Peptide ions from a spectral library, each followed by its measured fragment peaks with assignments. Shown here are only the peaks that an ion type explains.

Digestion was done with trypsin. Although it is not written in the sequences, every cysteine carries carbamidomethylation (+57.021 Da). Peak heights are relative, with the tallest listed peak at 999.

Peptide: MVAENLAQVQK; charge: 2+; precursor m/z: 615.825
231.114 [272] = b2
275.170 [145] = y2
302.154 [149] = b3
357.174 [115] = internal-ENL
374.233 [245] = y3
431.194 [212] = b4
485.272 [126] = y4-NH3
502.290 [465] = y4
528.206 [174] = b5-NH3
545.235 [138] = b5
573.329 [999] = y5
606.814 [157] = parent-H2O 2+
641.296 [111] = b6-NH3
658.310 [155] = b6
686.416 [591] = y6
800.457 [955] = y7
929.494 [582] = y8
1000.538 [716] = y9
1001.542 [817] = y9 isotope
Confidence in the match: 99%